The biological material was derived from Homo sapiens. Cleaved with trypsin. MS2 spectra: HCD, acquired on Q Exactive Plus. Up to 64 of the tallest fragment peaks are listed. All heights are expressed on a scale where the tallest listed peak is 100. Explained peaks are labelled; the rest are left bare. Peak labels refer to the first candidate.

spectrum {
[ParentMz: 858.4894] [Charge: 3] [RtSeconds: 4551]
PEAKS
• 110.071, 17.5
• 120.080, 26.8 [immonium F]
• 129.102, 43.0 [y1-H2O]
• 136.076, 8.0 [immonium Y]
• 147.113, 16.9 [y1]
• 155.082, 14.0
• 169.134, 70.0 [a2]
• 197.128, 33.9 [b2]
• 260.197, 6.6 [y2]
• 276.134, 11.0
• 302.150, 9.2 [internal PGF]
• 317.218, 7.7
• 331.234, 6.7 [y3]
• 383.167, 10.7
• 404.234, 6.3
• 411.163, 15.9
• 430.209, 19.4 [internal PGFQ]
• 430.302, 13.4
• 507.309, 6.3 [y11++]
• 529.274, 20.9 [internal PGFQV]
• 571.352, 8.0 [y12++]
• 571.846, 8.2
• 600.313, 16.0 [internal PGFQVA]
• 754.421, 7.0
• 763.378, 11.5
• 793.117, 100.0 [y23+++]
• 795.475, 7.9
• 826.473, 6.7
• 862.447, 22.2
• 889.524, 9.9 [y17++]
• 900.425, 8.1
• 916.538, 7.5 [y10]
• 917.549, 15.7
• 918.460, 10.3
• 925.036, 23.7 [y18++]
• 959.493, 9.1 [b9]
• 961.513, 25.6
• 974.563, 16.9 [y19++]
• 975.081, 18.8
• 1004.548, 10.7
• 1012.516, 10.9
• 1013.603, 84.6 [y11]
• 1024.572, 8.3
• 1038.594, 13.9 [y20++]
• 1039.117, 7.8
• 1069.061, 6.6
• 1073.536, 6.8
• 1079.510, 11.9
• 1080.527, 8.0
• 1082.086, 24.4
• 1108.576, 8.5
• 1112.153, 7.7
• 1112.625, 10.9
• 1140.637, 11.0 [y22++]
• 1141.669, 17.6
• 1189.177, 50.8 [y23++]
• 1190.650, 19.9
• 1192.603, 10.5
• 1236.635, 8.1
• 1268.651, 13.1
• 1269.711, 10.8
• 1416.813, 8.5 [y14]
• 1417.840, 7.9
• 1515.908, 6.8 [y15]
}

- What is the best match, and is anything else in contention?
  * PVPGFQVAYVVFQKPSGVSAALALK - 98%